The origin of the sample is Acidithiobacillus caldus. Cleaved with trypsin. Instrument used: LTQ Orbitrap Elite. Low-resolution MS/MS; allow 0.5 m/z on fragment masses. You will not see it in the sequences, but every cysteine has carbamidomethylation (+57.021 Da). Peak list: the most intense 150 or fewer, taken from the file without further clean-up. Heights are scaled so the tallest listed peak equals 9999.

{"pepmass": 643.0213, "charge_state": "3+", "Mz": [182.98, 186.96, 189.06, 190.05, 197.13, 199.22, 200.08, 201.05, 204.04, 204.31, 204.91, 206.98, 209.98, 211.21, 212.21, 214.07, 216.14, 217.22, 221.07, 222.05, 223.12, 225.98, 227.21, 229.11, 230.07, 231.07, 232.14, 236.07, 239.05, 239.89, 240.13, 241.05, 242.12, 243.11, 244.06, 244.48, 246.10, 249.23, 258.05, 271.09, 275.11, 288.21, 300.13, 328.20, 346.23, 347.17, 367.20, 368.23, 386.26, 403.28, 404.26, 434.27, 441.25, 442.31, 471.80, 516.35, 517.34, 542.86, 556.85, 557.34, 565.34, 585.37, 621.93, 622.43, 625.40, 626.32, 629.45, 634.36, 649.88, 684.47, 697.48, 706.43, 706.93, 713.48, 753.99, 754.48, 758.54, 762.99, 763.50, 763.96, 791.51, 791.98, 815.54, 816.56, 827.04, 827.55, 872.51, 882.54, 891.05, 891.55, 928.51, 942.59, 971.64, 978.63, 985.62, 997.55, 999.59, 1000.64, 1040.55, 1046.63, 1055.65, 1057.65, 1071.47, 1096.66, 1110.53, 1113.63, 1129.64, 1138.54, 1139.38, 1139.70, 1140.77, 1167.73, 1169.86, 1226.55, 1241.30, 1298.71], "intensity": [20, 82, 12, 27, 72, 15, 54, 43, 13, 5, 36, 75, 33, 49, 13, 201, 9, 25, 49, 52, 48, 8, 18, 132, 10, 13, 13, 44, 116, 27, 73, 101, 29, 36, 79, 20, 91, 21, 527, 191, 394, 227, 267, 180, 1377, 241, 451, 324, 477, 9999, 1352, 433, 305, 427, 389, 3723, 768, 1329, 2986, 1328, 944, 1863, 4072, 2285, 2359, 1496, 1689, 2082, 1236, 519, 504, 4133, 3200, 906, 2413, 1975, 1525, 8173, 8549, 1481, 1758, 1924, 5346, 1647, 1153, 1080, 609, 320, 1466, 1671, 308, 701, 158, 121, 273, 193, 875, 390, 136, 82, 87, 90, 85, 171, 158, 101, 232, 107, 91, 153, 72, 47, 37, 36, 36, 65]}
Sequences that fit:
1. TVREVVEEGLGEILGAQK (99%)
Chemical formula: C83H143N23O29 | Precursor mass error: -0.1 ppm | Intensity explained: 58% | Species: Acidithiobacillus caldus | Observed mass: 1926.042 Da | Residues the ladder does not order: T1-V6
Peak annotations: 275.11: y2, 346.23: y3, 386.26: y4-NH3, 403.28: y4, 404.26: y4 13C, 471.80: b8^2, 516.35: y5, 517.34: y5 13C, 556.85: b10^2, 585.37: b5 or b11^2, 622.43: y12^2, 629.45: y6, 649.88: b12^2, 684.47: b6, 697.48: b13-H2O^2, 706.43: b13^2, 753.99: b14-H2O^2, 758.54: y7, 762.99: b14^2, 791.51: b15^2, 815.54: y8, 816.56: y8 13C, 827.04: b16^2, 891.05: b17^2, 928.51: y9, 942.59: b8, 985.62: y10, 999.59: b9, 1000.64: b9 13C